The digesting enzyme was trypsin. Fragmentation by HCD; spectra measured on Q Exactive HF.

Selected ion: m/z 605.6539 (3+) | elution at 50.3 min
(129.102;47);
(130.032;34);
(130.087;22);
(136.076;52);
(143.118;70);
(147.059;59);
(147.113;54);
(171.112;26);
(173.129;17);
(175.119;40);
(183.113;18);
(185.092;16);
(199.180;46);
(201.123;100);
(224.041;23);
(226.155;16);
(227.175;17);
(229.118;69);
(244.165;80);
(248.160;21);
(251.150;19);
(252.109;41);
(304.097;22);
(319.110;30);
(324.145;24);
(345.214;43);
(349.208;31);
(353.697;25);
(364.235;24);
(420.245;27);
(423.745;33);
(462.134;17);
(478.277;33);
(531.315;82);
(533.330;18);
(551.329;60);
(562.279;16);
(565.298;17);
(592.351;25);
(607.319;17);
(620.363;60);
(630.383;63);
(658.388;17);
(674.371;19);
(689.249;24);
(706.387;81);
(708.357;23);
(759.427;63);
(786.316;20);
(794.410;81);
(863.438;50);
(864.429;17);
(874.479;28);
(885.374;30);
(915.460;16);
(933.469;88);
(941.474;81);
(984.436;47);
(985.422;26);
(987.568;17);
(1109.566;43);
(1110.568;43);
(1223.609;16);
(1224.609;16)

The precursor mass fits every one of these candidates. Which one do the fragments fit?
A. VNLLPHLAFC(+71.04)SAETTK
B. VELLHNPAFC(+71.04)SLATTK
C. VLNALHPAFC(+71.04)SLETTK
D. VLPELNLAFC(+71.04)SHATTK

B fits best.

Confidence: high
Peak identities: 129.102 (y1-H2O), 130.087 (y1-NH3), 147.113 (y1), 201.123 (a2), 229.118 (b2), 248.160 (y2), 349.208 (y3), 353.697 (b6^2), 364.235 (LLH internal), 420.245 (y4), 478.277 (LLHN internal), 533.330 (y5), 592.351 (b5), 620.363 (y6), 706.387 (b6), 794.410 (y7), 874.479 (b8), 941.474 (y8), 1109.566 (y10), 1110.568 (y10 iso1), 1223.609 (y11), 1224.609 (y11 iso1)